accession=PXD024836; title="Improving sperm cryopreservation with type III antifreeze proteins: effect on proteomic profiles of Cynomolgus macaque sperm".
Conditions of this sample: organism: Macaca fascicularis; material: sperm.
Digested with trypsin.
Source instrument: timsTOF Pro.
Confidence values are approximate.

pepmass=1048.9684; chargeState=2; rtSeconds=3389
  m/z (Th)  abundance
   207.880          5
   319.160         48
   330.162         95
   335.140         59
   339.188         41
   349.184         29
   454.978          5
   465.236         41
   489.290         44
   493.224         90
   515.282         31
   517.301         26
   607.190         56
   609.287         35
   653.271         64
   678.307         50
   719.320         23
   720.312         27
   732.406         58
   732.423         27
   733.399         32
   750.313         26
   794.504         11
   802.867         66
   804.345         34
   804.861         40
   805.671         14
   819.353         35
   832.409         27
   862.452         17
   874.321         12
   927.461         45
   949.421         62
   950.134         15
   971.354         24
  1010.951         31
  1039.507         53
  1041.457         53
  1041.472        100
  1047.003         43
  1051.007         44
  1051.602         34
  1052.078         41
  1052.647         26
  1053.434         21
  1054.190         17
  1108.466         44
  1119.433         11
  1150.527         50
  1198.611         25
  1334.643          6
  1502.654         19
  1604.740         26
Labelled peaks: [(732.41, "y6"), (1150.53, "y9 +C[Carbamidomethyl]EE"), (1604.74, "y13"), (802.87, "y13 2+"), (330.16, "b3 +SIE"), (493.22, "b4 +Y"), (719.32, "b6 +PE"), (832.41, "b7 +L"), (465.24, "a4")]
Sequence: SIEYPELDC[Carbamidomethyl]EEGWTQLK (prob. 80%)
Observed mass: 2095.922 Da